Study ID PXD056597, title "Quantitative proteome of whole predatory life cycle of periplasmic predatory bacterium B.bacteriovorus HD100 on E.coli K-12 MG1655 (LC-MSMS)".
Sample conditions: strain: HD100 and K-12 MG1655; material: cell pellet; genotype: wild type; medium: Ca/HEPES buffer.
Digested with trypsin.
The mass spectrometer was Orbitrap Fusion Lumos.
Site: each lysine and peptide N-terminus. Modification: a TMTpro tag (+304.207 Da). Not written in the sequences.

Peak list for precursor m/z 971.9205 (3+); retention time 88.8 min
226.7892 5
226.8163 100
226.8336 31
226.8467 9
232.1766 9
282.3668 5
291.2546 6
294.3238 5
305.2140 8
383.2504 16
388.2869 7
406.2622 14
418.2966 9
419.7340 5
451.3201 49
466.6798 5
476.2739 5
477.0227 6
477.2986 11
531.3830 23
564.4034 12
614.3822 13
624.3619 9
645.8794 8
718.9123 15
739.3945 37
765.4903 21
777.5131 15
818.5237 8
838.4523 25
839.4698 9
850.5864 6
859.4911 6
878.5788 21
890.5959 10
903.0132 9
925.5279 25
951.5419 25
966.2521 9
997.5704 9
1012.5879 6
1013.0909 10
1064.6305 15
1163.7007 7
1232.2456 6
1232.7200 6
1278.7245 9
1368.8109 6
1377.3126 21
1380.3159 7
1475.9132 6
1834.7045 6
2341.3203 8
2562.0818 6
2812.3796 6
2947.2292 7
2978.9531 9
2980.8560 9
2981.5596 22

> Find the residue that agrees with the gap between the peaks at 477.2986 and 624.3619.
Spacing 147.0633 -> phenylalanine (F), residue mass 147.0684.

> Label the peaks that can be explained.
451.3201 y1 +K
564.4034 y2 +I
777.5131 y4 +NV
890.5959 y5 +I
818.5237 y10(2+)
406.2622 b1 +T
477.2986 b2 +A
624.3619 b3 +F
739.3945 b4 +D
951.5419 b6 +VI
1064.6305 b7 +L
1163.7007 b8 +V
1278.7245 b9 +D
1012.5879 b14(2+)
966.2521 prec-NH3(3+)
305.2140 intact tag
1013.0909 b14(2+) isotope

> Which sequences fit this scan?
1) TAFDVILVDAGANKINVIK (99%)

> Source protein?
Large ribosomal subunit protein bL12 (rplL, Q6MJ06), residues 54 to 72.

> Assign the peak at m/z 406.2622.
Identity of m/z 406.2622: b1 - the first residue (T), charge 1+.

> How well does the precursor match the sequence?
The error is -4.3 ppm, given a calculated m/z of 971.9246.

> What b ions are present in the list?
b1, b2, b3, b4, b6, b7, b8, b9 and b14.